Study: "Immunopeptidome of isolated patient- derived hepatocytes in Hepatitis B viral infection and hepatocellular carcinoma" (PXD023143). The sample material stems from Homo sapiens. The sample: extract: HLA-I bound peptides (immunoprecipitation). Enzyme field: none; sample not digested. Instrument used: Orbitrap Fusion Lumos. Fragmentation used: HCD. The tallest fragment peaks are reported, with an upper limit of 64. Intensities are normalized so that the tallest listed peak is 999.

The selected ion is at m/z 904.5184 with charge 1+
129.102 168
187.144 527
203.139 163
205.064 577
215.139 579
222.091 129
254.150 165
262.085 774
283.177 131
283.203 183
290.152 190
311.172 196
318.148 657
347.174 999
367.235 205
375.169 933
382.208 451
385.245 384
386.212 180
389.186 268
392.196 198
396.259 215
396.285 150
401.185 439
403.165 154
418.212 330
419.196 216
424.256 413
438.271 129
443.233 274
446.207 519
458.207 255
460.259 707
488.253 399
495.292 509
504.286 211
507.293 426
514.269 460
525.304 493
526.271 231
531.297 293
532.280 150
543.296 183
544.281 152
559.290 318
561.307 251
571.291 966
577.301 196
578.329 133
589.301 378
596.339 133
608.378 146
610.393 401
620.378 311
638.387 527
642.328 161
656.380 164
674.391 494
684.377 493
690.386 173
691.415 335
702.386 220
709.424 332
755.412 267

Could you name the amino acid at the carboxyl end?
It is leucine or isoleucine (L/I).

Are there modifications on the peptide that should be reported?
Yes, specifically oxidation on M5.

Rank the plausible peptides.
TLLGM[Oxidation]GLAL (0.99)

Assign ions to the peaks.
  203.139 y2 +AL
  577.301 y6
  690.386 y7 +L
  215.139 b2 +TL
  385.245 b4 +LG
  532.280 b5 +M[Oxidation]
  589.301 b6 +G
  702.386 b7 +L
  367.235 b4-H2O
  514.269 b5-H2O
  525.304 b6-CH4SO
  571.291 b6-H2O
  638.387 b7-CH4SO
  684.377 b7-H2O
  709.424 b8-CH4SO
  755.412 b8-H2O
  187.144 a2
  504.286 a5
  561.307 a6
  674.391 a7
  262.085 int(GM[Oxidation]G)
  318.148 int(LGM[Oxidation])
  375.169 int(LGM[Oxidation]G)
  389.186 int(M[Oxidation]GLA)

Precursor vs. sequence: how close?
The calculated value is m/z 904.5172, and the resulting error is +1.3 ppm.